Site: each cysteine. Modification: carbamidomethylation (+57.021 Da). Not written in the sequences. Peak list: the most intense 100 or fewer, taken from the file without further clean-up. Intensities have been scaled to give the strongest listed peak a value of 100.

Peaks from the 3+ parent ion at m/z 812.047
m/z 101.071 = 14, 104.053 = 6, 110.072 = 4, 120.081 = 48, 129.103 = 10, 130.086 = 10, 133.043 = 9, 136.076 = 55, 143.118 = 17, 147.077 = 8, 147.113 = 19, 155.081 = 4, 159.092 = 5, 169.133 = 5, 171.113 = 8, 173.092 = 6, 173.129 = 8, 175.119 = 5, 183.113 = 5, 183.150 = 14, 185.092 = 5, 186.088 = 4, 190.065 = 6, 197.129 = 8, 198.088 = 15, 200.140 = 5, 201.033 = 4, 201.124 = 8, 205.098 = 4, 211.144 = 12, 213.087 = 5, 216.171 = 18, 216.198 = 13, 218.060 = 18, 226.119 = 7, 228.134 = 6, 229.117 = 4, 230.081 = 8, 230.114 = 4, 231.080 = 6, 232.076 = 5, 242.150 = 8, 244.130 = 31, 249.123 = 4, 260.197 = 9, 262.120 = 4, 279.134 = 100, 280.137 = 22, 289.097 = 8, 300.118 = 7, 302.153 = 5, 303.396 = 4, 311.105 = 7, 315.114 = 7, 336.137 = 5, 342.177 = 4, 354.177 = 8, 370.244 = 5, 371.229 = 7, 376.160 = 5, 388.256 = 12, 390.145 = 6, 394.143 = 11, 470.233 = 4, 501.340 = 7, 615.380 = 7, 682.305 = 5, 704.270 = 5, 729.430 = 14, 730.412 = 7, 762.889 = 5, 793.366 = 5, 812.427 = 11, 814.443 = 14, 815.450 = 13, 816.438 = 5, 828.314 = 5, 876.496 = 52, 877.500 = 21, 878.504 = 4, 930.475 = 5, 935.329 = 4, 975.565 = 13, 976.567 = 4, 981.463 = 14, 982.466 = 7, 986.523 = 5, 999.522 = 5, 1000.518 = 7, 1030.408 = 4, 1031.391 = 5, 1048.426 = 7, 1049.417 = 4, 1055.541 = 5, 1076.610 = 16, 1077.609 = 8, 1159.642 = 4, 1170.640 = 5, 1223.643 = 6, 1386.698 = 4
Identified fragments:
147.113	y1 +K
260.197	y2 +I
388.256	y3 +Q
501.340	y4 +I
615.380	y5 +N
729.430	y6 +N
876.496	y7 +F
975.565	y8 +V
1076.610	y9 +T
1223.643	y10 +M(+15.99)
1386.698	y11 +Y
218.060	b2 +GC
289.097	b3 +A
390.145	b4 +T
704.270	b7 +ENA
935.329	b9 +CA
1048.426	b10 +L
129.103	y1-18
130.086	y1-17
370.244	y3-18
371.229	y3-17
1159.642	y10-64
1030.408	b10-18
1031.391	b10-17
190.065	a2
342.177	int. NNI
376.160	int. FNN
470.233	int. NNIQ
101.071	immonium Q
104.053	immonium M
120.081	immonium F
133.043	immonium C(cam)
136.076	immonium Y
877.500	y7 iso1
878.504	y7 iso2
976.567	y8 iso1
1077.609	y9 iso1
Proposed peptides:
#1 GCATENACALYM(+15.99)TVFNNIQIK 0.99
Modifications: oxidation on M12
Explained intensity: 43%
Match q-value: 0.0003
Protein's organism: Mus musculus
Stretches of unproven order: G1-C2, E5-A7, C8-A9

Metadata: Species listed for the study: Homo sapiens and Mus musculus. Stool lysed in 5% SDS, S-trap tryptic digestion, Oasis HLB cleanup; nanoUPLC HSS T3 C18, 155 min gradient; Q Exactive HF-X data-dependent Top10 label-free acquisition. The proteins had been digested by trypsin. Precursors were fragmented using HCD.